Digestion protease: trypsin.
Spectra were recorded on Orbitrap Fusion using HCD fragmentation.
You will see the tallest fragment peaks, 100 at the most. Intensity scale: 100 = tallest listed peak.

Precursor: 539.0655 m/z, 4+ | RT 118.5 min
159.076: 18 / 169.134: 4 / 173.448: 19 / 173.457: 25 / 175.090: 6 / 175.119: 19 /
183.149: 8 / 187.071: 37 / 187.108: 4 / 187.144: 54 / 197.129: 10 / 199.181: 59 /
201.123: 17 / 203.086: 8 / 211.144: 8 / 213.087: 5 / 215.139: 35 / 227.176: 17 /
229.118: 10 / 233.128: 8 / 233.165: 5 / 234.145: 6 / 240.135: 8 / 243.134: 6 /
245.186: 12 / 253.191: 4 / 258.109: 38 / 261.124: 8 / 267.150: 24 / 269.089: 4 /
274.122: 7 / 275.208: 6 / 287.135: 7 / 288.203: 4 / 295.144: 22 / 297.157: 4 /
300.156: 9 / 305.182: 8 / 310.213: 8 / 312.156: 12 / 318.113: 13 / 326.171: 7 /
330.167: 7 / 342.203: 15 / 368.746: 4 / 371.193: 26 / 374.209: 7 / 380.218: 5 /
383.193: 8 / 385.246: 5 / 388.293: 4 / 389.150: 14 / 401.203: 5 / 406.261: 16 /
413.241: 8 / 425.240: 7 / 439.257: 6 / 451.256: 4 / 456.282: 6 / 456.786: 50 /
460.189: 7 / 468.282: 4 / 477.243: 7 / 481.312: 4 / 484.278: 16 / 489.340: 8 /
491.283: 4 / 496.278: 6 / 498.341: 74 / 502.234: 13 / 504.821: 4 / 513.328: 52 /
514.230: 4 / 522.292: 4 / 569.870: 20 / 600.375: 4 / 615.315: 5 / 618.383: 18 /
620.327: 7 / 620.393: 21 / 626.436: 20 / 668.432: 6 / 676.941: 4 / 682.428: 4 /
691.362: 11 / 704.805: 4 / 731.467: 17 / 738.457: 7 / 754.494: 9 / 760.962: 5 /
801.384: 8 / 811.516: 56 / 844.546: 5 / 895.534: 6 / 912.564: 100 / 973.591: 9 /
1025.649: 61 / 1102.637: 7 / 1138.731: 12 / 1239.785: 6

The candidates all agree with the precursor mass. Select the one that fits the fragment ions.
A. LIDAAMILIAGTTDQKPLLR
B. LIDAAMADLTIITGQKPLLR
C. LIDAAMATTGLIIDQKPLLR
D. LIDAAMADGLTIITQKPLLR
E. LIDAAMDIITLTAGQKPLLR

Selected: B, LIDAAMADLTIITGQKPLLR.

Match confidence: firm, 99%
Peak assignments: 159.076 [TG internal] | 175.090 [AM-CO internal] | 175.119 [y1] | 183.149 [PL-CO internal] | 187.071 [DA internal] | 187.144 [LT-CO internal] | 197.129 [LT-H2O internal] | 199.181 [a2] | 201.123 [ID-CO internal] | 203.086 [AM internal] | 211.144 [PL internal] | 215.139 [LT internal] | 227.176 [b2] | 229.118 [ID internal] | 258.109 [DAA internal] | 274.122 [AAM internal] | 287.135 [TGQ internal] | 288.203 [y2] | 300.156 [IDA internal] | 312.156 [DLT-H2O internal] | 318.113 [MAD internal] | 330.167 [DLT internal] | 342.203 [b3] | 371.193 [IDAA internal] | 385.246 [a4] | 389.150 [DAAM internal] | 401.203 [ADLT internal] | 406.261 [y7++] | 413.241 [b4] | 456.282 [a5] | 456.786 [y8++] | 481.312 [y4-NH3] | 484.278 [b5] | 498.341 [y4] | 513.328 [y9++] | 569.870 [y10++] | 615.315 [b6] | 620.393 [y11++] | 626.436 [y5] | 676.941 [y12++] | 754.494 [y6] | 760.962 [y14-H2O++] | 801.384 [b8] | 811.516 [y7] | 895.534 [y8-NH3] | 912.564 [y8] | 1025.649 [y9] | 1138.731 [y10] | 1239.785 [y11]
Likely interfering peptide: DGNNLEELIETLKK, 3+, precursor 539.29. Ions: 275.208 [y2] | 388.293 [y3] | 489.340 [y4] | 514.230 [b5] | 618.383 [y5] | 731.467 [y6] | 844.546 [y7] | 973.591 [y8] | 1102.637 [y9]